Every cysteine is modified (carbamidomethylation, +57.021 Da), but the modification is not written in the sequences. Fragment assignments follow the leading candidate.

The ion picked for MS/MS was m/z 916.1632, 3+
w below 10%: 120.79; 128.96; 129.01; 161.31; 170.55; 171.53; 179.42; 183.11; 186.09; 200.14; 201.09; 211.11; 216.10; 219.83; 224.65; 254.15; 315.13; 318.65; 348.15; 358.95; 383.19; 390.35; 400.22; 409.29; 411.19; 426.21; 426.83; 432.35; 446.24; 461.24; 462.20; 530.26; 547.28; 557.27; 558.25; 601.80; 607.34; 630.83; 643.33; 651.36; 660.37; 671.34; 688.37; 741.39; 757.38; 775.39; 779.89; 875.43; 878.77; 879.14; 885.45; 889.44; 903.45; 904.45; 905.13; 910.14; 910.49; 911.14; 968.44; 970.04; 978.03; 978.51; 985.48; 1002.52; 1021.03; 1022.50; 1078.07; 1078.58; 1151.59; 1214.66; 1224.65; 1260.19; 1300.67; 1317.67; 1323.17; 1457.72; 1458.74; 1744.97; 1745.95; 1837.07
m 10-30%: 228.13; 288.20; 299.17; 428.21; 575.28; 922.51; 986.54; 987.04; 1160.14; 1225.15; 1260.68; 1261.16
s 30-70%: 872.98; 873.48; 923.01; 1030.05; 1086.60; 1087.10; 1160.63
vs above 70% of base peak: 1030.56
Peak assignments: 288.20 [y2], 875.43 [y7], 607.34 [y10 2+], 872.98 [y15 2+], 922.51 [y16 2+], 986.54 [y17 2+], 1030.05 [y18 2+], 1086.60 [y19 2+], 1160.14 [y20 2+], 1224.65 [y21 2+], 228.13 [b2], 299.17 [b3], 428.21 [b4], 575.28 [b5], 688.37 [b6], 775.39 [b7], 903.45 [b8], 1002.52 [b9], 978.03 [y17-NH3 2+], 1078.07 [y19-NH3 2+], 211.11 [b2-NH3], 411.19 [b4-NH3], 557.27 [b5-H2O], 558.25 [b5-NH3], 671.34 [b6-NH3], 757.38 [b7-H2O], 885.45 [b8-H2O], 200.14 [a2], 400.22 [a4], 547.28 [a5], 660.37 [a6], 910.49 [prec-NH3 3+], 186.09 [internal NA], 201.09 [internal AE], 216.10 [internal SQ], 315.13 [internal NAE], 348.15 [internal AEF], 461.24 [internal AEFL], 462.20 [internal NAEF], 873.48 [y15 2+ isotope], 904.45 [b8 isotope], 923.01 [y16 2+ isotope], 987.04 [y17 2+ isotope], 1030.56 [y18 2+ isotope], 1078.58 [y19-NH3 2+ isotope], 1087.10 [y19 2+ isotope], 1160.63 [y20 2+ isotope], 1225.15 [y21 2+ isotope]
Sequence: LNAEFLSQVPSFISPLKETELDLR [probable]
Chemical formula: C125H200N30O39; Mass error: +3.2 ppm; Species: Schizosaccharomyces pombe; Order taken from the database: L1-N2, P10-S14, P15-K17, E18-D22, L23-R24

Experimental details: In terms of species, the sample is from Schizosaccharomyces pombe. The study asks which proteins associate with the essential fission yeast G-patch protein Cwf28, to place it within the spliceosome. Native Cwf28-containing complexes were isolated by tandem affinity purification from a TAP-tagged strain and identified by LC-MS/MS. Two biological replicates were each measured in technical duplicate, with no control pulldown. Sample details: strain: h- cwf28-TAP::KanMX4; genotype: Cwf28 C-terminally TAP-tagged; material: tandem affinity purification eluate from cells; treatment: bait: Cwf28-TAP; medium: YE + 5S, 32 °C; extract: tandem affinity purification, tryptic digest. Enzyme used for proteolysis: trypsin. Instrument: LTQ Orbitrap Elite; fragmentation: HCD.